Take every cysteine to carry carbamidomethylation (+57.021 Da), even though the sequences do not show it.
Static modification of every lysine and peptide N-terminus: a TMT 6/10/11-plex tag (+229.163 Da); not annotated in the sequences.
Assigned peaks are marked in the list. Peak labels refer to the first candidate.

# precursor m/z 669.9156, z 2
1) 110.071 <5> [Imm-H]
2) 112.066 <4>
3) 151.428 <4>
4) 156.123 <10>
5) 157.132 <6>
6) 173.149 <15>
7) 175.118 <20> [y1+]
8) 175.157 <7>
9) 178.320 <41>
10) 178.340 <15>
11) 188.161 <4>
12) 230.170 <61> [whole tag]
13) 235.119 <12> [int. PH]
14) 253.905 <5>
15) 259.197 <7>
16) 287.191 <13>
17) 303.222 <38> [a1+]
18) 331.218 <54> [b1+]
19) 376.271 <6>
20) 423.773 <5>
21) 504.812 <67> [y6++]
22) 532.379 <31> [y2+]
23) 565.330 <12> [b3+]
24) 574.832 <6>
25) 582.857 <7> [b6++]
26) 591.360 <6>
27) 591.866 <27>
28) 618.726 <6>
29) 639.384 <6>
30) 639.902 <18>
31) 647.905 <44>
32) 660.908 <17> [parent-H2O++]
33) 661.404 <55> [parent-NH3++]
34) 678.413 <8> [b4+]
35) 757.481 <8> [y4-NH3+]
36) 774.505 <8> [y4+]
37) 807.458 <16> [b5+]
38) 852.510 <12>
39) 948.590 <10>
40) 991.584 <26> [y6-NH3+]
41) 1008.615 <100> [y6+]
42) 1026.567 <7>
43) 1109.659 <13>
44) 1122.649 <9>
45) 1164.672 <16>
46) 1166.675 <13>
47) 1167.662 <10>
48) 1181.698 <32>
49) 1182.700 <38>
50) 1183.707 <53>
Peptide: TPHLEKR
P(correct): 0.95
Modifications: only the fixed ones
Backbone bonds with an ion: 5 of 6
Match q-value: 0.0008
Precursor neutral mass: 1337.817 Da
Stretches of unproven order: P2-H3

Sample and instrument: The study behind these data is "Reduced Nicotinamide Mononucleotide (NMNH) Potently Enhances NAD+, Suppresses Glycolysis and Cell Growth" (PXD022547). Biological source: Homo sapiens. Sample conditions: material: cultured cells. The protein sample was treated with trypsin for digestion. Peptides were fragmented with HCD and the spectra were recorded on Orbitrap Fusion Lumos.